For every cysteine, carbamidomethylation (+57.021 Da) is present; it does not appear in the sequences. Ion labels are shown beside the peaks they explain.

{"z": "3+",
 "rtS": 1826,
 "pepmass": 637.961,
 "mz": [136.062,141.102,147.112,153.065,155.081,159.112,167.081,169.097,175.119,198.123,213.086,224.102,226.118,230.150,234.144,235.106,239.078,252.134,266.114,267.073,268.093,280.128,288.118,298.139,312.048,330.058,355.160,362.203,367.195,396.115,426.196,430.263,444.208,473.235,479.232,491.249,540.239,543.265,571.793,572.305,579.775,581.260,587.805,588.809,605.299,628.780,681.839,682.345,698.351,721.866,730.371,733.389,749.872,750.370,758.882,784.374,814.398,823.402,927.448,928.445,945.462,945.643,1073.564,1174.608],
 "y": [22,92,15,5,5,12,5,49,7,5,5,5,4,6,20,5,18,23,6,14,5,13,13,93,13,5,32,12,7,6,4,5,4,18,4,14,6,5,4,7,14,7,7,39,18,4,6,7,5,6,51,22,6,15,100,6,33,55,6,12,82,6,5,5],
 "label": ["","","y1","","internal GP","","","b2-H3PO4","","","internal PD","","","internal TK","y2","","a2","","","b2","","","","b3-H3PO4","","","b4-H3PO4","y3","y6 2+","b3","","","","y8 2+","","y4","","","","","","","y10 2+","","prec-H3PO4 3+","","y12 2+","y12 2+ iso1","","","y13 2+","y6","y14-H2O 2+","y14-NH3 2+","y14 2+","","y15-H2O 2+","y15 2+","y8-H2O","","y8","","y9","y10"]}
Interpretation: S[Phospho]VEGPSTTKPDNKEQSK (99%)
Molecular formula: C75H127N22O34P; Calculated mass: 1910.8623 Da; Explained intensity: 66%; Bond coverage: 12 of 16; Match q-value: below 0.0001; Neutral mass: 1910.861 Da; Stretches of unproven order: S1-V2, S6-T7, P10-D11, N12-K13

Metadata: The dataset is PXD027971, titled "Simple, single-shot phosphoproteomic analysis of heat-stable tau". The study's record names Macaca mulatta and Rattus norvegicus. The sample: material: dorsolateral prefrontal cortex; time: 25.3 years of age; age group: aged; extract: heat-stable fraction, TiO2 phosphopeptide enrichment. Proteins were cut into peptides with trypsin. Mass spectrometer used: Q Exactive.